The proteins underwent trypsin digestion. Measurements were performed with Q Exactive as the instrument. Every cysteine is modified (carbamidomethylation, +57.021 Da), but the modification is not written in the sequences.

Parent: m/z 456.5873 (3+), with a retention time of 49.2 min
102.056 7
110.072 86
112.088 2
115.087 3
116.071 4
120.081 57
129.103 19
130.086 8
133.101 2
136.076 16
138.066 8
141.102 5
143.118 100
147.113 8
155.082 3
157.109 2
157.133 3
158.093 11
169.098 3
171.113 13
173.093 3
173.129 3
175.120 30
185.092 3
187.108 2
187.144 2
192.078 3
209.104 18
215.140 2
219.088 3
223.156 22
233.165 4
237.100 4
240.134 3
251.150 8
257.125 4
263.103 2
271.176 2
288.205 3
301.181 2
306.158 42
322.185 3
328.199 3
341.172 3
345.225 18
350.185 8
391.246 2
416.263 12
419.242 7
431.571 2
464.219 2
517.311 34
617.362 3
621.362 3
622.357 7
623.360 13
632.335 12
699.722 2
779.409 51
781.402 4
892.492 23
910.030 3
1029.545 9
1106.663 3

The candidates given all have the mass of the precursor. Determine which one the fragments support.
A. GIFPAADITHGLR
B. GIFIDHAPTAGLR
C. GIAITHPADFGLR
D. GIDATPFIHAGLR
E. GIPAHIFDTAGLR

GIPAHIFDTAGLR (E). Count the b and y ions that match: 4 for A, 6 for B, 4 for C, 5 for D and 10 for E.

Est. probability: 99%
Matched peaks: 175.120 y1, 288.205 y2, 345.225 y3, 416.263 y4, 517.311 y5, 632.335 y6, 779.409 y7, 892.492 y8, 1029.545 y9, 171.113 b2, 157.109 y1-H2O, 158.093 y1-NH3, 271.176 y2-NH3, 328.199 y3-NH3, 143.118 a2, 141.102 internal-PA-CO, 155.082 internal-TA-H2O, 169.098 internal-PA, 173.093 internal-TA, 209.104 internal-AH, 223.156 internal-HI-CO, 251.150 internal-HI, 263.103 internal-FD, 306.158 internal-PAH, 419.242 internal-IPAH, 110.072 immonium H, 112.088 immonium R-NH3, 120.081 immonium F